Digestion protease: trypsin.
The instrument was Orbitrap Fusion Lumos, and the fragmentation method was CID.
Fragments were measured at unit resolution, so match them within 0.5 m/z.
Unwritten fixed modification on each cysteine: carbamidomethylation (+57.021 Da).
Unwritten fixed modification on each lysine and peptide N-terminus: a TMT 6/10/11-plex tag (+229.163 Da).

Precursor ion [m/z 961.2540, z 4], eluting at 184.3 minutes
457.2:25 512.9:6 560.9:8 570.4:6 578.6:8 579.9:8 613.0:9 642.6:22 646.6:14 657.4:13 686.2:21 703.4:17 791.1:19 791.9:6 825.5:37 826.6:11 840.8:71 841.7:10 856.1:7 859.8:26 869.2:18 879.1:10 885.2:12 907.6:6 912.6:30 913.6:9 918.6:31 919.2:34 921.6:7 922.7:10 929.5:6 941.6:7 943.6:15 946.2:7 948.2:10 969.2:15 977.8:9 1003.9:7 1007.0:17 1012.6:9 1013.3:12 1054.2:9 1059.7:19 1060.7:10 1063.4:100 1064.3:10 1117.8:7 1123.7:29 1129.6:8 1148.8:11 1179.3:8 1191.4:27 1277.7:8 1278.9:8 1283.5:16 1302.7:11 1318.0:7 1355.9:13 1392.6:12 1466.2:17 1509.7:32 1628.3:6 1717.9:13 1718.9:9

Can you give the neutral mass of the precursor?
The value is 3840.987 Da, the product of (m/z − 1.00728) and 4.

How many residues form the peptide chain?
The peptide has 35 residues.

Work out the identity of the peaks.
570.4,y5
657.4,y6 +S
825.5,y8 +PA
912.6,y9 +S
1059.7,y10 +F
1277.7,y12 +SM
1717.9,y17
859.8,y17^2+
512.9,b7^2+
578.6,b8^2+ +M
642.6,b9^2+ +Q
686.2,b10^2+ +S
791.1,b12^2+ +PL
840.8,b13^2+ +V
869.2,b14^2+ +G
918.6,b15^2+ +V
969.2,b16^2+ +T
1012.6,b17^2+ +S
1063.4,b18^2+ +T
1283.5,b23^2+
1392.6,b25^2+ +SM
1466.2,b26^2+ +F
1509.7,b27^2+ +S
1179.3,y24-18^2+
907.6,b6-18
1318.0,b24-18^2+
457.2,y4 or y9^2+
826.6,y8 M+1
913.6,y9 M+1
1060.7,y10 M+1
1278.9,y12 M+1
1718.9,y17 M+1

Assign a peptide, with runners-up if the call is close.
RQPNISVMQSPLVGVTSTPGTGQSMFSPASIGQPR
Probability: 99%
Also possible: none close

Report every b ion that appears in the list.
b7, b8, b9, b10, b12, b13, b14, b15, b16, b17, b18, b23, b25, b26 and b27.